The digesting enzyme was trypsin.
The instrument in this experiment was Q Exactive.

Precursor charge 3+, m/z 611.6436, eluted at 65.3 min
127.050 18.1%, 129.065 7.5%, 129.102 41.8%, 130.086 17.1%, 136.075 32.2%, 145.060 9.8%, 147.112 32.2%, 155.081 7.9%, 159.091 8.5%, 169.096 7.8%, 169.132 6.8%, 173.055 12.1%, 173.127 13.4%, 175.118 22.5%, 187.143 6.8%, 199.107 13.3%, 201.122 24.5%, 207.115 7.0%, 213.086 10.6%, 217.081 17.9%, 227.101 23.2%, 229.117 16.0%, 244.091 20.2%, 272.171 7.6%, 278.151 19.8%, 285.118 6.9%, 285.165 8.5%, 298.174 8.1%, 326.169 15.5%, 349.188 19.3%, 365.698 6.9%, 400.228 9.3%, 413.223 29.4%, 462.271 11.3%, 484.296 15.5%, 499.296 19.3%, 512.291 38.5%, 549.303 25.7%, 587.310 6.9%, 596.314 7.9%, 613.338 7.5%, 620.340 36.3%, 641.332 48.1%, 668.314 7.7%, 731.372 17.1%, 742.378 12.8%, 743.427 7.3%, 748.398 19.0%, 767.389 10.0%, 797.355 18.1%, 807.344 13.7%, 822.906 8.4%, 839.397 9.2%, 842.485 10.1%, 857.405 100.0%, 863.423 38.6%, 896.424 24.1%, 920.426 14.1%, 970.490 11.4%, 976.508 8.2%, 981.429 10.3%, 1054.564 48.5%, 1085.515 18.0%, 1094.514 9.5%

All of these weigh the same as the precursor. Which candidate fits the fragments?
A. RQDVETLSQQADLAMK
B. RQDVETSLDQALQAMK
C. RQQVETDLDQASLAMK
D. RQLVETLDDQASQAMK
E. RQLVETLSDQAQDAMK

The answer is C. A count of matched b and y ions gives 5 for A, 4 for B, 18 for C, 4 for D and 4 for E.

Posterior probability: 99%
Ions assigned: y1-H2O 129.10 | y1-NH3 130.09 | y1 147.11 | int. SL-CO 173.13 | int. SL 201.12 | b3^2 207.12 | int. TD 217.08 | int. VE 229.12 | int. DQ 244.09 | y2 278.15 | b2 285.17 | y3 349.19 | y7-H2O^2 365.70 | b3 413.22 | y4 462.27 | a4 484.30 | b4 512.29 | y5 549.30 | a5 613.34 | y6 620.34 | b5 641.33 | y7-NH3 731.37 | b6 742.38 | y7 748.40 | b7-H2O 839.40 | b7 857.41 | y8 863.42 | b8 970.49 | y9 976.51 | b9 1085.52
Looks chimeric with: GDQENVHPDVMLVQPR (3+, m/z 611.97): b2 173.06 | y1 175.12 | y2 272.17 | y3 400.23 | y4 499.30 | y7 842.49 | y9 1054.56